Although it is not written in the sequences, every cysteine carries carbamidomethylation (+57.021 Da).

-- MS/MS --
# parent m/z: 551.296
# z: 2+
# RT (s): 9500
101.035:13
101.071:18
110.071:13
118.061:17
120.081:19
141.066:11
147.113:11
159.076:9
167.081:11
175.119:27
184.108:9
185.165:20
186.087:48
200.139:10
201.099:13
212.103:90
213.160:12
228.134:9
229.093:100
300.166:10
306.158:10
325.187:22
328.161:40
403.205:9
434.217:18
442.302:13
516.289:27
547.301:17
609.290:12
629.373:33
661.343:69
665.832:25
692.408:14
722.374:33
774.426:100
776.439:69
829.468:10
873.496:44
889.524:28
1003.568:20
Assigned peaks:
175.119 → y1 +R
306.158 → y2 +M
434.217 → y3 +Q
547.301 → y4 +I
661.343 → y5 +N
774.426 → y6 +L
873.496 → y7 +V
101.035 → b1 +[+43.0058]-G
229.093 → b2 +Q
328.161 → b3 +V
201.099 → a2
300.166 → a3
185.165 → internal-VL-CO
200.139 → internal-QV-CO
213.160 → internal-VL
228.134 → internal-QV
101.071 → immonium Q
Best hit: [+43.0058]-GQVLNIQMR
Match probability: 99%
Lower-ranked matches: nothing close
Formula: C45H80N16O14S
Theoretical neutral mass: 1100.5761 Da
Bonds covered: 8 of 8
Protein match: Lupus La protein (SSB, P05455)
Residues: 135-143
Species: Homo sapiens

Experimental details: The sample under study is from Homo sapiens. Protease for the digest: trypsin. Fragmentation technique: HCD.